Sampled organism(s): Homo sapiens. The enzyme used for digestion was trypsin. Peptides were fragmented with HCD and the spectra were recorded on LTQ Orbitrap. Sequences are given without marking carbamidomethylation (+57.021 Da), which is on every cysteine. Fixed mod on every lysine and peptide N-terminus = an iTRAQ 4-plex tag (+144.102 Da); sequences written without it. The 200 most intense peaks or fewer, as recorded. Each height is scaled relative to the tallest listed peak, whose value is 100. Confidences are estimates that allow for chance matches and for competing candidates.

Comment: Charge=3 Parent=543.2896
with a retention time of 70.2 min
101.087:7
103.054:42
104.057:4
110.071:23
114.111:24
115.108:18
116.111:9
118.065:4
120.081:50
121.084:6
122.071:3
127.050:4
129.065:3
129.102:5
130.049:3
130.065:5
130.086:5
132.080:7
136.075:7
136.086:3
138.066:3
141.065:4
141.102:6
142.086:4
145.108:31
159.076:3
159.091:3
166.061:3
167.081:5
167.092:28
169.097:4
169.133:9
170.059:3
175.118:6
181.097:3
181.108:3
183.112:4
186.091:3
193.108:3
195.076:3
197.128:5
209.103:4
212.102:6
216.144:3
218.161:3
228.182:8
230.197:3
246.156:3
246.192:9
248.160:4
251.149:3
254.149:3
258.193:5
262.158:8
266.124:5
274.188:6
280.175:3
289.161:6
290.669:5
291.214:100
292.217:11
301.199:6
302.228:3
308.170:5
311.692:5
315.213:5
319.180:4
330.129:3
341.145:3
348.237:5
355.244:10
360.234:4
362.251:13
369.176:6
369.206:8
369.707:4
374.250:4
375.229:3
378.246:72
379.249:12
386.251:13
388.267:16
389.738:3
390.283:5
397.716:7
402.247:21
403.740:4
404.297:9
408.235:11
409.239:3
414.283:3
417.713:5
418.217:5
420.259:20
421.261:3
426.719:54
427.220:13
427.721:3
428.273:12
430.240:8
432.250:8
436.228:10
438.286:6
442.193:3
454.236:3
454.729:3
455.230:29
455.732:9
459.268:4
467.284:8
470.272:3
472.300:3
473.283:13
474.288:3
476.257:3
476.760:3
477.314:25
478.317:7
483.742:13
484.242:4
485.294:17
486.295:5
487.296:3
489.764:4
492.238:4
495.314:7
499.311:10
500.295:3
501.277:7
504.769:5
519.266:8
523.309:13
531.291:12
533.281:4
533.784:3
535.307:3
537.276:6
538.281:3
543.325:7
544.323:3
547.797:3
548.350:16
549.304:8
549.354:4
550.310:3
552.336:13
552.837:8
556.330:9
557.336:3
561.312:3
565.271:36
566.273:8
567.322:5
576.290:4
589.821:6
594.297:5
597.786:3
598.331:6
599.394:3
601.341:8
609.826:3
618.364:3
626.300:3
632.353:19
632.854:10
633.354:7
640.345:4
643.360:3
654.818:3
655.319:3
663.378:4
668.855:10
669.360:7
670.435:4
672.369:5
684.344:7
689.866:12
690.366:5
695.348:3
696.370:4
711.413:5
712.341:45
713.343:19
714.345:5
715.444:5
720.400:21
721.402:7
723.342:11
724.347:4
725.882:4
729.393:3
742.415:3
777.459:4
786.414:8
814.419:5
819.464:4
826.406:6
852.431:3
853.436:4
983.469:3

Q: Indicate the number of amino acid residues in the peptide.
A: Residues: 13.

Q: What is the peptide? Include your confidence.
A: GSFEFPVGDAVSK
Conf.: very strong
Alternatives: none close

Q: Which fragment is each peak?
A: 291.21 = y1, 378.25 = y2, 477.31 = y3, 548.35 = y4, 663.38 = y5, 720.40 = y6, 819.46 = y7, 289.16 = b2, 436.23 = b3, 565.27 = b4, 712.34 = b5, 274.19 = y1-NH3, 360.23 = y2-H2O, 418.22 = b3-H2O, 408.24 = a3, 537.28 = a4, 684.34 = a5, 254.15 = internal PVG, 369.18 = internal PVGD, 120.08 = imm. F, 145.11 = intact tag, 114.11 = reporter ion, 115.11 = reporter ion, 116.11 = reporter ion, 121.08 = imm. F isotope, 292.22 = y1 isotope, 379.25 = y2 isotope, 409.24 = a3 isotope, 478.32 = y3 isotope, 538.28 = a4 isotope, 549.35 = y4 isotope, 566.27 = b4 isotope, 713.34 = b5 isotope, 714.35 = b5 2nd isotope, 721.40 = y6 isotope

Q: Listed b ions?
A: b2, b3, b4 and b5.

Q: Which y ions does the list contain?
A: y1, y2, y3, y4, y5, y6 and y7.

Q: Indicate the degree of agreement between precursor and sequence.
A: Expected m/z 543.2905; deviation -1.7 ppm.

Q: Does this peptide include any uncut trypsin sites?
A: None were missed.